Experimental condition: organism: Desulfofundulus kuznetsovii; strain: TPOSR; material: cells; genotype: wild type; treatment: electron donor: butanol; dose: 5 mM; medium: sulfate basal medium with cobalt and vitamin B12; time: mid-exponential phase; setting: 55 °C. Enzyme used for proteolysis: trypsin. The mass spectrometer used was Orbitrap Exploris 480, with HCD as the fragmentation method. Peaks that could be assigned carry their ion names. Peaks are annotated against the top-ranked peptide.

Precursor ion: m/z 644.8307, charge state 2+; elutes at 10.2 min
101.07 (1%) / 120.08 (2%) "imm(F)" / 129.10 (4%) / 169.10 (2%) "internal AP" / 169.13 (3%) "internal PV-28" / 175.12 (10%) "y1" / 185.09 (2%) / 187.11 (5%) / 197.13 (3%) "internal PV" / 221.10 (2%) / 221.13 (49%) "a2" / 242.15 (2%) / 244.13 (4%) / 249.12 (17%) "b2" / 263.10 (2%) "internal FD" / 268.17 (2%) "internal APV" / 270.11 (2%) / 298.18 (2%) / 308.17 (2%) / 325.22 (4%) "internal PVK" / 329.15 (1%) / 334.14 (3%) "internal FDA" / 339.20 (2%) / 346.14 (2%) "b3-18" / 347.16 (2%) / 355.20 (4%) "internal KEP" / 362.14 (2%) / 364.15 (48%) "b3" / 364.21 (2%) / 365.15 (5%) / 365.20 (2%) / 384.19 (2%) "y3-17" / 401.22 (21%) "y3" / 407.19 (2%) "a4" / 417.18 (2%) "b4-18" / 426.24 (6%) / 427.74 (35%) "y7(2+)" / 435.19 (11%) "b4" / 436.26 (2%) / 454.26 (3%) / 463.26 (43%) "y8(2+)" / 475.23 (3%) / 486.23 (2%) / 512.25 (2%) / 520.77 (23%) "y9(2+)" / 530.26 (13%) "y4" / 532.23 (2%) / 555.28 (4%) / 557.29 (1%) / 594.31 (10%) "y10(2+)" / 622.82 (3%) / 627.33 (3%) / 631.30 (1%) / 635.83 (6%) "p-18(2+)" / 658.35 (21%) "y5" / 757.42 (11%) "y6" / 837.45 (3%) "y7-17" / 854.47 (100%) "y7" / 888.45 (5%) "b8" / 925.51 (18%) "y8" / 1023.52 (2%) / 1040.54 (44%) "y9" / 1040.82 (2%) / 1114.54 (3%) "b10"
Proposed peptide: TFDAPVKEPER - 0.99
Mods: none | Calculated mass: 1287.6459 Da | Precursor error: +0.7 ppm | Share of listed intensity explained: 87% | Precursor neutral mass: 1287.647 Da | Peptide ends: one end was not made by the enzyme | Order not shown by the fragments: P9-E10